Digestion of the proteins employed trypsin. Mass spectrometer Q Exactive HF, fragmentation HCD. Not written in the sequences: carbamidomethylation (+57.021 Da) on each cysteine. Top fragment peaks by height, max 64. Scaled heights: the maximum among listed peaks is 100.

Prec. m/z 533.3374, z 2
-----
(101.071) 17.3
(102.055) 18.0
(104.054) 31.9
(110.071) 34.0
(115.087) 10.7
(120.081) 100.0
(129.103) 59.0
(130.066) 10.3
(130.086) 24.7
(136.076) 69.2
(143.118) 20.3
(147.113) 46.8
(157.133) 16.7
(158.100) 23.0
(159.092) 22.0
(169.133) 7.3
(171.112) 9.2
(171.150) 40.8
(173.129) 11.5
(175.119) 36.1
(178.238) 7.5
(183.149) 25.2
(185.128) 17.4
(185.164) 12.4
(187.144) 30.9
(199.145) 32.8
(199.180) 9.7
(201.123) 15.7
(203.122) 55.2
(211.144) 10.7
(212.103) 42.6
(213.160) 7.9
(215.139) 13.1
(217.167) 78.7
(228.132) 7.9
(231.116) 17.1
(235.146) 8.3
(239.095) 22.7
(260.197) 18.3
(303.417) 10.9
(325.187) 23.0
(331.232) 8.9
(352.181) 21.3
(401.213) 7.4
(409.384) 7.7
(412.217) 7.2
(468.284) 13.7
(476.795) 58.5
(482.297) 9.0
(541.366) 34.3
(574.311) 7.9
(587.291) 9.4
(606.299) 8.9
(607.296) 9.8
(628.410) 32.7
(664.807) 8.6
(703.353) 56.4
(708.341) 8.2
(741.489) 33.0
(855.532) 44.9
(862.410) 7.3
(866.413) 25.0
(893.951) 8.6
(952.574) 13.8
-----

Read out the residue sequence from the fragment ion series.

The 2+ precursor ion, m/z 533.3374, has neutral mass 1064.660 Da.

y series, C-terminal end first, starting from the mass of water plus a proton (19.018):
y1 147.113: +128.095 = K
y2 260.197: +113.084 = L/I
y3 331.232: +71.035 = A
y5 541.366: +210.134 = a gap that could be L/I + P
y6 628.410: +87.044 = S
y7 741.489: +113.079 = L/I
y8 855.532: +114.043 = N
y9 952.574: +97.042 = P
Whole peptide (MH+) minus the last y ion: 113.09 = L/I

Here is the b series, read from the N-terminus and starting from a proton (1.007):
b2 211.144: +210.137 = a gap that could be L/I + P
b3 325.187: +114.043 = N

Combined: LPNLS[210.134]ALK. These steps give only the mass of each gap. Read L as L or I.

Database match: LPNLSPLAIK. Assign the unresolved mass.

PL weighs 210.137, for the gap of 210.134.
Whole peptide: calculated 1064.659 Da, measured 1064.660.

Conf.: 0.85
Fragment ions:
y_1 147.113
y_2 260.197
y_3 331.232
y_5 541.366
y_6 628.410
y_7 741.489
y_8 855.532
y_9 952.574
y_9++ 476.795
b_2 211.144
b_3 325.187
y_1-H2O 129.103
y_1-NH3 130.086
y_9-NH3++ 468.284
a_2 183.149
internal PNLS 412.217